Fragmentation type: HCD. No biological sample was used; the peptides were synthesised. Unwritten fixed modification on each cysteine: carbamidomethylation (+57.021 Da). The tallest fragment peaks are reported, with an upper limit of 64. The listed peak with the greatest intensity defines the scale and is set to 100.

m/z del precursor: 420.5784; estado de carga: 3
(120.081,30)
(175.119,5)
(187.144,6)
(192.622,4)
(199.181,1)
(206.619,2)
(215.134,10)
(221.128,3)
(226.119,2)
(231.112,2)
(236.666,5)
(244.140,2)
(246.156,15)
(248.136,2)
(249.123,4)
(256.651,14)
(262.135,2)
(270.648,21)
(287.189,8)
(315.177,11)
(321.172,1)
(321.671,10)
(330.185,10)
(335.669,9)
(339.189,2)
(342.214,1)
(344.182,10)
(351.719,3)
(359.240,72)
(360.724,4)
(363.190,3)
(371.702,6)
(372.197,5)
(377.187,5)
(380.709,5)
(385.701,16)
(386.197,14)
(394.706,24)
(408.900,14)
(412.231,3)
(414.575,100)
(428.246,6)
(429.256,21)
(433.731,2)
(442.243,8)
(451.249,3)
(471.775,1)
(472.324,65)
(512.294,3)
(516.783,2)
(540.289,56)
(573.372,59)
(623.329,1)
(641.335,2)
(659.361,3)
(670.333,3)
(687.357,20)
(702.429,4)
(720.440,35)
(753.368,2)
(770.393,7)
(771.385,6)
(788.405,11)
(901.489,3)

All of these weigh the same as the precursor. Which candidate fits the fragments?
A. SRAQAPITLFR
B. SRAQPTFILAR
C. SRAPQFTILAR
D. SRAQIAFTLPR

Option C, SRAPQFTILAR. Matched b and y ions stand at 3 for A, 17 for B, 21 for C and 3 for D.

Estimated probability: 99%
Annotation: 175.119: y1; 246.156: y2; 359.240: y3; 472.324: y4; 236.666: y4(2+); 573.372: y5; 287.189: y5(2+); 720.440: y6; 360.724: y6(2+); 244.140: b2; 315.177: b3; 412.231: b4; 206.619: b4(2+); 540.289: b5; 270.648: b5(2+); 687.357: b6; 344.182: b6(2+); 788.405: b7; 394.706: b7(2+); 901.489: b8; 451.249: b8(2+); 342.214: y3-NH3; 702.429: y6-H2O; 351.719: y6-H2O(2+); 262.135: b5-NH3(2+); 670.333: b6-NH3; 335.669: b6-NH3(2+); 770.393: b7-H2O; 771.385: b7-NH3; 385.701: b7-H2O(2+); 386.197: b7-NH3(2+); 442.243: b8-H2O(2+); 512.294: a5; 659.361: a6; 414.575: precursor-H2O(3+); 221.128: int FT-CO; 226.119: int PQ; 231.112: int FT-H2O; 249.123: int FT; 120.081: imm(F)